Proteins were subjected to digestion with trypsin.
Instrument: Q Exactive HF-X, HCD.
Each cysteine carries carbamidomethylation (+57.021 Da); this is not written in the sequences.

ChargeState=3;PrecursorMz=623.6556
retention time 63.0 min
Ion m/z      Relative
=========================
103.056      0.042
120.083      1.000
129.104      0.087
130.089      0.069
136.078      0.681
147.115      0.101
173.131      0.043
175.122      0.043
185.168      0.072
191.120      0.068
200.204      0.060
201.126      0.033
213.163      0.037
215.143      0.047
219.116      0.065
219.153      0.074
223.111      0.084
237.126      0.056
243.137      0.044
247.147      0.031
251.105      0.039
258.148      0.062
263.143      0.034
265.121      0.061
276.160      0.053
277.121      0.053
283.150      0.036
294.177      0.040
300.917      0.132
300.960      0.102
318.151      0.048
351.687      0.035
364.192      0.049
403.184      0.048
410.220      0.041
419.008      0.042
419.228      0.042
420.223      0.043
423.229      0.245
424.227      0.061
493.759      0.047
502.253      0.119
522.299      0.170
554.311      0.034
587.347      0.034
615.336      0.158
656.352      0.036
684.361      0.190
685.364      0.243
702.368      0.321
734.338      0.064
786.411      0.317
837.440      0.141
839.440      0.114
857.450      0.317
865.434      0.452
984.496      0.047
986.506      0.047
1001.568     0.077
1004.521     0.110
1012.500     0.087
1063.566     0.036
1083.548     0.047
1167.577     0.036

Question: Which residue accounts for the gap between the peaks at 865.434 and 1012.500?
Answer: The separation is 147.066, consistent with phenylalanine (F) at residue mass 147.068.

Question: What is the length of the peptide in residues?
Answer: 15 residues in total.

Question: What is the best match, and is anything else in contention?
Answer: MRDVISYFATYVFEK (confidence 0.99)

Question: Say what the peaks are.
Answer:
- F immonium, 120.083
- Y immonium, 136.078
- b7+, 865.434
- b6+, 702.368
- y6+, 786.411
- y7+, 857.450
- y3+, 423.229
- y5+, 685.364
- y11++, 684.361
- y4+, 522.299
- b5+, 615.336
- a7+, 837.440
- b4+, 502.253
- y7-H2O+, 839.440
- y8+, 1004.521
- y1+, 147.115
- y1-H2O+, 129.104
- b8+, 1012.500
- int. SY-CO, 223.111
- int. VF-CO, 219.153
- int. VI-CO, 185.168
- y1-NH3+, 130.089
- int. FA-CO, 191.120
- int. FA, 219.116
- y2-H2O+, 258.148
- int. TY, 265.121
- int. TY-CO, 237.126
- y2+, 276.160
- int. FE, 277.121
- int. ISY, 364.192
- b3+, 403.184
- y8-H2O++, 493.759
- y8-H2O+, 986.506
- b9+, 1083.548
- y7-H2O++, 420.223
- int. IS-CO, 173.131
- int. SY, 251.105
- int. VI, 213.163
- y9+, 1167.577
- b6++, 351.687
- int. YV, 263.143
- int. IS, 201.126
- int. VF, 247.147

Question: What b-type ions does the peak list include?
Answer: b3, b4, b5, b6, b7, b8 and b9.